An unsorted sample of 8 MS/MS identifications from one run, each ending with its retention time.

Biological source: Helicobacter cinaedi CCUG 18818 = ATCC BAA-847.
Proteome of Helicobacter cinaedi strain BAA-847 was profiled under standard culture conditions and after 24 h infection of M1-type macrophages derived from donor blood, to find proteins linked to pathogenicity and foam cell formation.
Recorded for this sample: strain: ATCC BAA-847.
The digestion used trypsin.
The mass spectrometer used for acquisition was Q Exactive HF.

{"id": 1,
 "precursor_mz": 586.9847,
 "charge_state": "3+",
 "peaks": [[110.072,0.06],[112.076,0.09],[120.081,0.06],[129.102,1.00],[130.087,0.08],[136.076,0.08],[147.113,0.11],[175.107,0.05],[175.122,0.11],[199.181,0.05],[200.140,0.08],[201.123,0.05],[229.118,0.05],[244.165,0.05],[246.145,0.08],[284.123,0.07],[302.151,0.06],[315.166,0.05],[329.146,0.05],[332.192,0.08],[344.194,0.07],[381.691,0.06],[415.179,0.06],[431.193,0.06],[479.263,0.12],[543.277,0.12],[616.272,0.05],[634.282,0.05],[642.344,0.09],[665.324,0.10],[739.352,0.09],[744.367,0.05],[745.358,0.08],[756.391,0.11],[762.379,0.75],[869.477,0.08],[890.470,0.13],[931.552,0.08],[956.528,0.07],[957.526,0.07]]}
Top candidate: KADIDVNIKPGEFGQK [0.99]
Fragment ions: imm F at 120.081; y1-H2O at 129.102; y1-NH3 at 130.087; y1 at 147.113; b2 at 200.140; internal DI-CO at 201.123; internal DI at 229.118; internal PGE at 284.123; b3 at 315.166; internal DVN at 329.146; y3 at 332.192; y7++ at 381.691; internal ADID at 415.179; internal PGEF at 431.193; y4 at 479.263; b5 at 543.277; internal PGEFGQ at 616.272; b6 at 642.344; y6 at 665.324; y7-H2O at 744.367; y7-NH3 at 745.358; b7 at 756.391; y7 at 762.379; b8 at 869.477; y8 at 890.470
Eluted at 62.6 min

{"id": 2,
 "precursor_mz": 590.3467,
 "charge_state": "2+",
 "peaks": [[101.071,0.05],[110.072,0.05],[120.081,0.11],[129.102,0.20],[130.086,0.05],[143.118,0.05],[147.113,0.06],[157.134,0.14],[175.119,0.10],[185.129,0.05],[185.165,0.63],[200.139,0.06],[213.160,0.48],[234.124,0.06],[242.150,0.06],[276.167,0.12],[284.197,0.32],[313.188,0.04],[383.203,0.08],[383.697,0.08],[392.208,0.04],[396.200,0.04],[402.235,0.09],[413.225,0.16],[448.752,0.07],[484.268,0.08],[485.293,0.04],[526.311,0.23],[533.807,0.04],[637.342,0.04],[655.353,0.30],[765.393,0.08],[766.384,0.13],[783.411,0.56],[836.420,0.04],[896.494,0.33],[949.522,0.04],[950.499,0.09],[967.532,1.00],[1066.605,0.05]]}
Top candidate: LVALQELHTR [0.99]
Fragment ions: imm Q at 101.071; imm H at 110.072; internal AL-CO at 157.134; y1 at 175.119; internal AL at 185.129; a2 at 185.165; b2 at 213.160; internal LQ at 242.150; y2 at 276.167; b3 at 284.197; internal ALQ at 313.188; y6-H2O++ at 383.203; y6-NH3++ at 383.697; y6++ at 392.208; y3-NH3 at 396.200; y3 at 413.225; y7++ at 448.752; y8++ at 484.268; y4 at 526.311; y9++ at 533.807; y5-H2O at 637.342; y5 at 655.353; y6-H2O at 765.393; y6-NH3 at 766.384; y6 at 783.411; y7 at 896.494; y8-H2O at 949.522; y8-NH3 at 950.499; y8 at 967.532; y9 at 1066.605
Eluted at 59.3 min

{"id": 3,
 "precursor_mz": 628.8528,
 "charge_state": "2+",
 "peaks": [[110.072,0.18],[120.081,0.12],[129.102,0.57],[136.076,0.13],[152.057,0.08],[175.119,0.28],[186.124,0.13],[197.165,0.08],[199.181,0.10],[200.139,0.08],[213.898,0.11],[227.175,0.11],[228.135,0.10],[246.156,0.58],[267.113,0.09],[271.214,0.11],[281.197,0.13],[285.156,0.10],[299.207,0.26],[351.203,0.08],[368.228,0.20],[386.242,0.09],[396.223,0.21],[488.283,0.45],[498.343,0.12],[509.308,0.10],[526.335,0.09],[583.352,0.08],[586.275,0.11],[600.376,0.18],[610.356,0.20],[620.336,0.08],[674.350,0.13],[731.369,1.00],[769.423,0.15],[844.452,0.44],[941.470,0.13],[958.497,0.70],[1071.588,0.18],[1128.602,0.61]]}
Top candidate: KGINLGADIEAR [0.99]
Fragment ions: y1 at 175.119; b2 at 186.124; internal IN-CO at 200.139; internal IN at 228.135; y2 at 246.156; a3 at 271.214; b3-H2O at 281.197; internal GIN at 285.156; b3 at 299.207; b4-NH3 at 396.223; y4 at 488.283; a5 at 498.343; b5-NH3 at 509.308; b5 at 526.335; b6 at 583.352; precursor-NH3++ at 620.336; y6 at 674.350; y7 at 731.369; b8 at 769.423; y8 at 844.452; y9-NH3 at 941.470; y9 at 958.497; y10 at 1071.588; y11 at 1128.602
Eluted at 58.0 min

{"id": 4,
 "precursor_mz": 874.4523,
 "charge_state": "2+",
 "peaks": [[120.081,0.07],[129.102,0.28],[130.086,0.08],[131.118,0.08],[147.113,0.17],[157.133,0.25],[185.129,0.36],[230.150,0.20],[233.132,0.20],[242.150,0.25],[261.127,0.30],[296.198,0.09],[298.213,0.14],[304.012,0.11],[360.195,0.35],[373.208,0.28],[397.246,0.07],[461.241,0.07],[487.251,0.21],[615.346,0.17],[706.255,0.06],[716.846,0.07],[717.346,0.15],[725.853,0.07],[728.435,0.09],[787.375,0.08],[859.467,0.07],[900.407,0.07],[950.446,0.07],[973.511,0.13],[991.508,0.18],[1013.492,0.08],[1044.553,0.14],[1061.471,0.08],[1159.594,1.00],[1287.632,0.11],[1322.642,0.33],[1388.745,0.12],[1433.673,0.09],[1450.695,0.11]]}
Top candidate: ALIQYDANMIKNPEK [0.90]
Fragment ions: y1-H2O at 129.102; y1-NH3 at 130.086; y1 at 147.113; a2 at 157.133; b2 at 185.129; internal IQ at 242.150; b3 at 298.213; y3 at 373.208; y4 at 487.251; y5 at 615.346; y12-H2O++ at 716.846; y12-NH3++ at 717.346; y12++ at 725.853; y6 at 728.435; y7 at 859.467; y8 at 973.511; y9 at 1044.553; y11 at 1322.642; y12-NH3 at 1433.673; y12 at 1450.695
Probably co-isolated: M[Oxidation]LVTKPAPDFTAEAIK (2+, m/z 874.47): b2 at 261.127; b3 at 360.195; b4 at 461.241; y9 at 991.508; y11 at 1159.594; y13 at 1388.745
Eluted at 75.9 min

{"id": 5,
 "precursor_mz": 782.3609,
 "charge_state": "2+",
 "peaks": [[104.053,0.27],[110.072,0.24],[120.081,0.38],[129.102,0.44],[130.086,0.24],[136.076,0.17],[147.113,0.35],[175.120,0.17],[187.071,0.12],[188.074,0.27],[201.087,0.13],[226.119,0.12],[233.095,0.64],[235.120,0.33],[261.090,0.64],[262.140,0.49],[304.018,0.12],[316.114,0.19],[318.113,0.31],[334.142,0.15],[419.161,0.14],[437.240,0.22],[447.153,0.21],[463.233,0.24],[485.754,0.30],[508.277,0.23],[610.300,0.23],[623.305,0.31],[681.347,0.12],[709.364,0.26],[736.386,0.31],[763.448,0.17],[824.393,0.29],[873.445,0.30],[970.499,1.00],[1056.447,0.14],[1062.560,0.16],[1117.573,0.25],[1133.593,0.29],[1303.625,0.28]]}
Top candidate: MEGEFPHIDFVDK [0.99]
Fragment ions: imm M at 104.053; imm H at 110.072; imm F at 120.081; y1-H2O at 129.102; y1-NH3 at 130.086; y1 at 147.113; internal EG at 187.071; a2 at 233.095; internal PH at 235.120; b2 at 261.090; y2 at 262.140; internal EGE at 316.114; b3 at 318.113; internal GEF at 334.142; a4 at 419.161; b4 at 447.153; internal PHID at 463.233; y8++ at 485.754; y4 at 508.277; internal PHIDF at 610.300; y5 at 623.305; internal PHIDFV at 709.364; y6 at 736.386; y7 at 873.445; y8 at 970.499; b9 at 1056.447; y9 at 1117.573; y11 at 1303.625
Eluted at 96.0 min

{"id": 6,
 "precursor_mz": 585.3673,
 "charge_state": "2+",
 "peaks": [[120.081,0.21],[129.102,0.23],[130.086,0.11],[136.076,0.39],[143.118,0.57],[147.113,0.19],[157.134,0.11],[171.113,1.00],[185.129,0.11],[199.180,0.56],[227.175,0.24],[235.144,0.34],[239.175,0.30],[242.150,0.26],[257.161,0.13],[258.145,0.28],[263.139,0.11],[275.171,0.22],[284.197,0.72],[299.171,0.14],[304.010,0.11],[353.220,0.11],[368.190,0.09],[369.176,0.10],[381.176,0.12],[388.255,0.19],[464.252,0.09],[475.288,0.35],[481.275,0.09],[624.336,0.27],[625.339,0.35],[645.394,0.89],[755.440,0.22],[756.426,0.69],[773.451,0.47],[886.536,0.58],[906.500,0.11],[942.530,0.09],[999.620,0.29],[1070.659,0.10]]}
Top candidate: VALLQGLSLQK [0.99]
Fragment ions: y1-H2O at 129.102; y1-NH3 at 130.086; a2 at 143.118; y1 at 147.113; internal AL-CO at 157.134; b2 at 171.113; internal AL at 185.129; internal LL-CO at 199.180; internal LL at 227.175; internal LQ at 242.150; y2-H2O at 257.161; y2-NH3 at 258.145; y2 at 275.171; b3 at 284.197; internal LQG at 299.171; y3 at 388.255; y4 at 475.288; y6 at 645.394; y7-H2O at 755.440; y7-NH3 at 756.426; y7 at 773.451; y8 at 886.536; y9 at 999.620; y10 at 1070.659
Eluted at 98.9 min

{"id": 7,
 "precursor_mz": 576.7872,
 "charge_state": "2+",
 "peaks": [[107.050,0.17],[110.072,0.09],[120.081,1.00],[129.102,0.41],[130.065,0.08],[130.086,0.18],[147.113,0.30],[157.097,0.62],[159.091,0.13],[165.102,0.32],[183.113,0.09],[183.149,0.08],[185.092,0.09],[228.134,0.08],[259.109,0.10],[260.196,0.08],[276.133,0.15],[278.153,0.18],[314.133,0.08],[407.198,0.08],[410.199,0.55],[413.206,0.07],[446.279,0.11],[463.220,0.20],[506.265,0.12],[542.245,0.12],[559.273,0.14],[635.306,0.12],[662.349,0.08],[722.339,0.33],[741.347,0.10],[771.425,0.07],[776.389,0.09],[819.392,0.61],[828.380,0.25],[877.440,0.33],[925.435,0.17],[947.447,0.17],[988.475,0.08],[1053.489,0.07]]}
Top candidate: FQTNSEWIK [0.99]
Fragment ions: imm F at 120.081; y1-H2O at 129.102; y1-NH3 at 130.086; y1 at 147.113; imm W at 159.091; b2-NH3 at 259.109; y2 at 260.196; b2 at 276.133; y3 at 446.279; y5 at 662.349; y6 at 776.389; y7 at 877.440; y8-NH3 at 988.475
Eluted at 65.9 min

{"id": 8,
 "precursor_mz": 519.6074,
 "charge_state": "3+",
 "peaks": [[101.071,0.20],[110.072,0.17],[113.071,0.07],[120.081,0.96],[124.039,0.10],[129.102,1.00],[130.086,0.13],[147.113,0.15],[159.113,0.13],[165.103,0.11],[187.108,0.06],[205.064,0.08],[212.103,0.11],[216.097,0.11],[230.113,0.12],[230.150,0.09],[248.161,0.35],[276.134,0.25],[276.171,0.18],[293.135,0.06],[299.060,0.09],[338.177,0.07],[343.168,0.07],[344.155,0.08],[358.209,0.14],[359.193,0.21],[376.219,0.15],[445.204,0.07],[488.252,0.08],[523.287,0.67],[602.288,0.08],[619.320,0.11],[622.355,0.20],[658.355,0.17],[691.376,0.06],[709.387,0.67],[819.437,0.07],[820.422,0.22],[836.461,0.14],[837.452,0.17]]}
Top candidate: FKTNQTQSVFQTK [0.99]
Fragment ions: imm Q at 101.071; imm F at 120.081; y1-H2O at 129.102; y1-NH3 at 130.086; y1 at 147.113; internal SV-CO at 159.113; internal SV at 187.108; internal QT-H2O at 212.103; internal TN at 216.097; internal QT at 230.113; y2-H2O at 230.150; y2 at 248.161; internal FQ at 276.134; b2 at 276.171; internal TNQ at 344.155; y3-H2O at 358.209; y3-NH3 at 359.193; y3 at 376.219; internal TNQT at 445.204; y4 at 523.287; b5-NH3 at 602.288; b5 at 619.320; y5 at 622.355; y6-H2O at 691.376; y6 at 709.387; y7-H2O at 819.437; y7-NH3 at 820.422; y7 at 837.452
Eluted at 46.4 min